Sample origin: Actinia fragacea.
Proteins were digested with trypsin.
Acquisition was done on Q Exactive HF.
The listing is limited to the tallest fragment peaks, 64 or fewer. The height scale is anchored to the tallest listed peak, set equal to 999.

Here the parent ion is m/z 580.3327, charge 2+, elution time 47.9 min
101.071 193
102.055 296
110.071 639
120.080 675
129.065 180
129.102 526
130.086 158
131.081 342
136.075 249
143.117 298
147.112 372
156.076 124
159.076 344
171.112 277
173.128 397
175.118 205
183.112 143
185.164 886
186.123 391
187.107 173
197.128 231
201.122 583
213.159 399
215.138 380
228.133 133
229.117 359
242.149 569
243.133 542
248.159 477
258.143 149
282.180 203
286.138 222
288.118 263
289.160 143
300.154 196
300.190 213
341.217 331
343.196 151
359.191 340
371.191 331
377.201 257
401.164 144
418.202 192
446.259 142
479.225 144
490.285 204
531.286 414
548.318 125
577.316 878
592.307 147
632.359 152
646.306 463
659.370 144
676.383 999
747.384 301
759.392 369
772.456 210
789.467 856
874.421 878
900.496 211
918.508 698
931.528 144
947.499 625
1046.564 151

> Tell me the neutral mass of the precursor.
1158.651 Da, the result of (m/z minus 1.00728) times 2.

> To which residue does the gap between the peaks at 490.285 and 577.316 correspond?
A difference of 87.031 is observed; it matches serine (S), residue mass 87.032.

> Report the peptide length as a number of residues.
The peptide has 11 residues.

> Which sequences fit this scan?
  AGLELVSIETK (99%)

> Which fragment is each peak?
* 147.112 = y1
* 248.159 = y2
* 377.201 = y3
* 490.285 = y4
* 577.316 = y5
* 289.160 = y5(2+)
* 676.383 = y6
* 789.467 = y7
* 918.508 = y8
* 129.065 = b2
* 242.149 = b3
* 371.191 = b4
* 129.102 = y1-H2O
* 130.086 = y1-NH3
* 359.191 = y3-H2O
* 900.496 = y8-H2O
* 101.071 = a2
* 343.196 = a4
* 282.180 = internal-LVS-H2O
* 300.154 = internal-GLE
* 300.190 = internal-LVS
* 102.055 = immonium E

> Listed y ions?
y1, y2, y3, y4, y5, y6, y7 and y8.

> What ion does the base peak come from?
Peak m/z 676.383 -> y6: the last 6 residues (VSIETK), charge 1+.

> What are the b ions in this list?
b2, b3 and b4.